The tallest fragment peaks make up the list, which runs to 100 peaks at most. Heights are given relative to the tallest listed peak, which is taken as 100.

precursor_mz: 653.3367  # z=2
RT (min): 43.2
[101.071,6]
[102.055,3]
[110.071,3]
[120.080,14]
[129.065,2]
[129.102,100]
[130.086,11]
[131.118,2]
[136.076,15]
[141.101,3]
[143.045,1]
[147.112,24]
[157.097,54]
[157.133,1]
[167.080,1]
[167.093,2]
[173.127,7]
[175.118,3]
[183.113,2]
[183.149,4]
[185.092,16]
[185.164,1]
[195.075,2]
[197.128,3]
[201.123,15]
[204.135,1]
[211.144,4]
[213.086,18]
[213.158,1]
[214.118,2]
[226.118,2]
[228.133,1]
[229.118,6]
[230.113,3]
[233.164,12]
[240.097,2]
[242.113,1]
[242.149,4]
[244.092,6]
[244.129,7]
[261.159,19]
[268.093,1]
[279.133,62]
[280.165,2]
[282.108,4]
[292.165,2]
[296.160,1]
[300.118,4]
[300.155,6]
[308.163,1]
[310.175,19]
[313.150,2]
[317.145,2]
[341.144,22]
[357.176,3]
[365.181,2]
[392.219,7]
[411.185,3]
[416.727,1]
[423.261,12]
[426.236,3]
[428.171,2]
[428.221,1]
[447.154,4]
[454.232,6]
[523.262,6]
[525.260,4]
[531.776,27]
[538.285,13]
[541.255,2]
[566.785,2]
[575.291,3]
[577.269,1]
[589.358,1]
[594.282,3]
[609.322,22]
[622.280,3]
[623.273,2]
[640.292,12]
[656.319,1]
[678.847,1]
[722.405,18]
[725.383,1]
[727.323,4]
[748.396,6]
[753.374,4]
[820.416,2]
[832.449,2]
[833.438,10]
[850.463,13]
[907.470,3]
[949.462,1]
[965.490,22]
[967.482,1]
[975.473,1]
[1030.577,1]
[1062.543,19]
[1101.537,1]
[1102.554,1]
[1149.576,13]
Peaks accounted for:
101.071,Imm-Q
129.102,a1
130.086,y1-NH3
136.076,Imm-Y
147.112,y1
157.097,b1
167.080,int SP-H2O
185.092,int SP
201.123,int DL-CO
213.086,int PD
226.118,b2-H2O
229.118,int DL
242.149,int QL
244.092,int DQ
244.129,b2
282.108,int SPD-H2O
292.165,y2-H2O
296.160,y5-H2O^2
300.118,int SPD
300.155,int LAD
310.175,y2
341.144,int PDQ
357.176,int DQL
416.727,y7-H2O^2
423.261,y3
523.262,y9-NH3^2
531.776,y9^2
538.285,y4
575.291,y10^2
609.322,y5
640.292,int PDQLAD
722.405,y6
832.449,y7-H2O
833.438,y7-NH3
850.463,y7
965.490,y8
1062.543,y9
1149.576,y10
Best candidate: (+43.01)-ISPDQLADLYK
Probability: 99%
Mods: carbamylation on the N-terminus
Molecular formula: C58H92N14O20
Calculated monoisotopic mass: 1304.6612 Da
Matched intensity: 68%
Bonds covered: 10 of 10
Organism: Homo sapiens
Order not shown by the fragments: none

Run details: Sampled organism(s): Homo sapiens. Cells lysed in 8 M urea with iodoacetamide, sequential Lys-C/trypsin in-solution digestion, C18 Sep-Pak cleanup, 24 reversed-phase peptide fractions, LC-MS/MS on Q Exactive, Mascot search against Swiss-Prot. Fragmentation: HCD.